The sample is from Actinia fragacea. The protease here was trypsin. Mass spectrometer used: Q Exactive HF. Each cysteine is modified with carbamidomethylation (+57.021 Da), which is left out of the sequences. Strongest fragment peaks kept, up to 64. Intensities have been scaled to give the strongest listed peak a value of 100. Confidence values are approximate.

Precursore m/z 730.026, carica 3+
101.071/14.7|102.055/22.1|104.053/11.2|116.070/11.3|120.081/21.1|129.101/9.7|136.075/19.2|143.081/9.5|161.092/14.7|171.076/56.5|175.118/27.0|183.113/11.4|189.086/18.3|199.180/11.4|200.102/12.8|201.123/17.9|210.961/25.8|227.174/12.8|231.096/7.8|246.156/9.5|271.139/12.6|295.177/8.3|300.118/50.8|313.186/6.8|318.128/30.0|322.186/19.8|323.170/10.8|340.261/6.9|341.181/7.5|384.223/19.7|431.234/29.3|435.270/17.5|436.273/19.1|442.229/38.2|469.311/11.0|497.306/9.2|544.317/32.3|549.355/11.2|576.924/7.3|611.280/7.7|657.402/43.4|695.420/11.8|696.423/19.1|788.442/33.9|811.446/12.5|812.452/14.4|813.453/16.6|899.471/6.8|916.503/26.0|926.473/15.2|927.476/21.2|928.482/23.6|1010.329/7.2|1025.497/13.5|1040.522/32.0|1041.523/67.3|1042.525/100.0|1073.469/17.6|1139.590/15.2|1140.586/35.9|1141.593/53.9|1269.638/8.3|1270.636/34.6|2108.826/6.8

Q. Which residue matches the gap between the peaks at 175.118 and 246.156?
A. Difference 71.038, in line with alanine (A) (residue mass 71.037).

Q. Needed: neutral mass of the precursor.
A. Subtract 1.00728 from the m/z and multiply the result by 3: 2187.056 Da.

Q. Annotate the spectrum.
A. {"y1 +R": 175.118, "y2 +A": 246.156, "y4 +NA": 431.234, "y5 +L": 544.317, "y6 +L": 657.402, "y7 +M": 788.442, "y8 +Q": 916.503, "b4": 313.186, "b5 +A": 384.223, "b6 +L": 497.306, "b12": 1073.469, "y8-NH3": 899.471, "b4-H2O": 295.177, "a6": 469.311, "int. GAA": 200.102, "int. GAAA": 271.139, "immonium Q": 101.071, "immonium M": 104.053}

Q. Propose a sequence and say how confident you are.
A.
1) LGAAALGSDDSDAQQMLLNAAR - 99%

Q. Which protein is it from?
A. Talin-2-like (LOC116304195, A0A6P8IU60, Actinia tenebrosa), residues 2092 to 2113.